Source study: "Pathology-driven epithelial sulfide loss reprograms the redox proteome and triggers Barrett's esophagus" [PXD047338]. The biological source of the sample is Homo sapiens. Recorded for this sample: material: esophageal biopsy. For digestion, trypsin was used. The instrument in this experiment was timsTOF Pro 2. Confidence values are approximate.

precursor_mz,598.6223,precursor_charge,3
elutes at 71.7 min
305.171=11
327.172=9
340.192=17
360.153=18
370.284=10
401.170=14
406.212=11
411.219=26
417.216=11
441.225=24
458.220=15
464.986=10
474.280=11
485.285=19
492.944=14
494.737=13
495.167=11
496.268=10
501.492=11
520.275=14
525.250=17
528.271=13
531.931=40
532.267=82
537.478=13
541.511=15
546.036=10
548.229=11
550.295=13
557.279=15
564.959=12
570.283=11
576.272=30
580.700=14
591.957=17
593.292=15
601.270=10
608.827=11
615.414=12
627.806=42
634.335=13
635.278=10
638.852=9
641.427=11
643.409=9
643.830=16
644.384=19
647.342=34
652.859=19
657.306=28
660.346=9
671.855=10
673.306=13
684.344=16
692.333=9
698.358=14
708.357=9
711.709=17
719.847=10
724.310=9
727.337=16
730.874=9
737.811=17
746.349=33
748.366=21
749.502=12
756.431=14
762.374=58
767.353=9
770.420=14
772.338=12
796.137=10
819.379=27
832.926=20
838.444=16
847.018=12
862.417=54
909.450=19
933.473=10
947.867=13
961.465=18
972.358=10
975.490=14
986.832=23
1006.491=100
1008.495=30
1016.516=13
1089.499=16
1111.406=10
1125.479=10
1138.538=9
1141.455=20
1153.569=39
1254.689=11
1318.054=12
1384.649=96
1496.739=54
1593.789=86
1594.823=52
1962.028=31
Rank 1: AEPLETFPFDQSKER - high, 99%
PTMs: none; Chemical formula: C80H120N20O27; Calculated monoisotopic mass: 1792.8632 Da; Error: -10.1 ppm; Share of listed intensity explained: 27%; Cleavages seen: 9 of 14; Protein: Sulfide:quinone oxidoreductase, mitochondrial (SQOR, Q9Y6N5); Residues: 397-411; Precursor neutral mass: 1792.845 Da; Order taken from the database: A1-E2, Q11-R15
Peak labels:
ion	m/z
internal PFD	360.153
b4	411.219
y8-H2O^2	494.737
y13^3	531.931
y10^2	627.806
y5	647.342
y11^2	692.333
y6	762.374
y7	909.450
y8	1006.491
y9	1153.569
y12	1496.739
y13	1593.789